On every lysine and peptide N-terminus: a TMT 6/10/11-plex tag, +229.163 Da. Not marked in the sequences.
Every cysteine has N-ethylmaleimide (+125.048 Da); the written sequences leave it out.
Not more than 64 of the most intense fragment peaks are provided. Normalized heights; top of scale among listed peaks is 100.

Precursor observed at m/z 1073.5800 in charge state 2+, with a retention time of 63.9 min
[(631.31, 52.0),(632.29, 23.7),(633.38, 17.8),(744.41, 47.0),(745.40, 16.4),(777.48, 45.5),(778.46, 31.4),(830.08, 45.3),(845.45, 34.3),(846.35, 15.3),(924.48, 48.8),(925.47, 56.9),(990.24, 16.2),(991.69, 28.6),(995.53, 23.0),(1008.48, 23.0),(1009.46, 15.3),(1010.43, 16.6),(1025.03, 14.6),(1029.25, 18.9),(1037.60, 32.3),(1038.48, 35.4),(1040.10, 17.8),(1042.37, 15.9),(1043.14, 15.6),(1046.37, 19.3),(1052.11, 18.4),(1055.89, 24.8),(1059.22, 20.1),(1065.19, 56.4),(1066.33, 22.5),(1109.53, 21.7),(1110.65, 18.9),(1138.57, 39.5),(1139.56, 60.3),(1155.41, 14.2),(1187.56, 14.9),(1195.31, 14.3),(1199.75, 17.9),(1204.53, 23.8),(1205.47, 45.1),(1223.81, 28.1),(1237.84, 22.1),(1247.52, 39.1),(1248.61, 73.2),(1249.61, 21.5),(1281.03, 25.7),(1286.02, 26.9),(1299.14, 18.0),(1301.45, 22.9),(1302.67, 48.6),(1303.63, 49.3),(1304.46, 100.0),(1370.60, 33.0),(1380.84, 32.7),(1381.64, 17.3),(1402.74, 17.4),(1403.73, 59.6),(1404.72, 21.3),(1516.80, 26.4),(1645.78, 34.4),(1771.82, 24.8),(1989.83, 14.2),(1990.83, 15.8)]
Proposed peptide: SNAEITYTLFGSGAEK
Probability: 99%
PTMs: only the fixed ones
Monoisotopic mass: 2145.1359 Da
Matched intensity: 25%
From protein: FAT atypical cadherin 1 (Fat1, A0A1L1SQU7)
Protein positions: 3079-3094
Observed mass: 2145.145 Da
Order taken from the database: S1-E4, G11-S12, G13-K16
Identified fragments: 631.31 (b4), 632.29 (b4 iso1), 633.38 (y4), 744.41 (b5), 745.40 (b5 iso1), 777.48 (y6), 845.45 (b6), 846.35 (b6 iso1), 924.48 (y7), 1008.48 (b7), 1009.46 (b7 iso1), 1037.60 (y8), 1109.53 (b8), 1110.65 (b8 iso1), 1138.57 (y9), 1402.74 (y11)

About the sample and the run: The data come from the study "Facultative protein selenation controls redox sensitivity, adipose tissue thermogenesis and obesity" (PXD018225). Sample from Mus musculus. Proteolytic enzyme: trypsin. Spectra were acquired by CID fragmentation; the instrument was LTQ Orbitrap Velos. The fragment scans are low resolution (about ±0.5 m/z).